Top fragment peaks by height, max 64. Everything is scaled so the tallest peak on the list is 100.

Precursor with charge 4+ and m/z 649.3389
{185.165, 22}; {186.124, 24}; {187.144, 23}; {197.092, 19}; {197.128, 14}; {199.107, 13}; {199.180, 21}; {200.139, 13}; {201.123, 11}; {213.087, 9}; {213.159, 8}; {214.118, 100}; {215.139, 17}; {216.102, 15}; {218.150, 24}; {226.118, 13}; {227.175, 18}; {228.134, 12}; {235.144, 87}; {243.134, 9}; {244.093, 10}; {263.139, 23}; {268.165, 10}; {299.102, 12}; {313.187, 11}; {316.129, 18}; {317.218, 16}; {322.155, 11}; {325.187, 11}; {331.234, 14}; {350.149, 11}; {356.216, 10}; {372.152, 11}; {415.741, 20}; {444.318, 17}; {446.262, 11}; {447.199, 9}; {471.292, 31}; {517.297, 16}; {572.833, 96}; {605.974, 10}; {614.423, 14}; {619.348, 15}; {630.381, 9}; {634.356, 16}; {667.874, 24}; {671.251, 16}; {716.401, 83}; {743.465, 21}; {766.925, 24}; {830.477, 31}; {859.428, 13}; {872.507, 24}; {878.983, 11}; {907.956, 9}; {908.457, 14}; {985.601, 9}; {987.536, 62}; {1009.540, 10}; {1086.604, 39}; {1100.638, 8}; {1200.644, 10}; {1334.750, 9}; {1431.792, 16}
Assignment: VYWEDGAQITPPHDKNILAEVAK
Posterior probability: 0.99
PTMs: none
Elemental formula: C118H180N30O36
Calculated mass: 2593.3177 Da
Bond coverage: 13 of 22
Source protein: Phosphoglucomutase (pgcA_1, C7G6G9)
Neutral mass: 2593.326 Da
Residues the ladder does not order: V1-Y2, W3-I9, K15-N16, A22-K23
Assignments:
ion	m/z
y2+	218.15
y3+	317.22
y4+	446.26
y5+	517.30
y6+	630.38
y7+	743.47
y9+	985.60
y10+	1100.64
y11++	619.35
y12+	1334.75
y12++	667.87
y13+	1431.79
y13++	716.40
y14++	766.93
b2+	263.14
y2-H2O+	200.14
y2-NH3+	201.12
y16-NH3++	878.98
a2+	235.14
internal DGA	244.09
internal AQI	313.19
internal DGAQ	372.15
internal PPHD	447.20

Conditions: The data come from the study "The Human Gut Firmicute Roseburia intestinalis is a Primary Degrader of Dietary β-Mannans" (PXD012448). The specimen is from Roseburia intestinalis L1-82. The study asks how the gut Firmicute Roseburia intestinalis degrades dietary β-mannans. Cultures grown on YCFA with glucose or acetylated galactoglucomannan (AcGGM) as sole carbon source were compared by label-free proteomics of gel-fractionated proteins. The sample: strain: L1-82; genome: PRJNA30005; medium: YCFA with 0.5% acetylated galactoglucomannan; time: mid-exponential phase. Protease for the digest: trypsin. MS instrument: Q Exactive | fragmentation: HCD.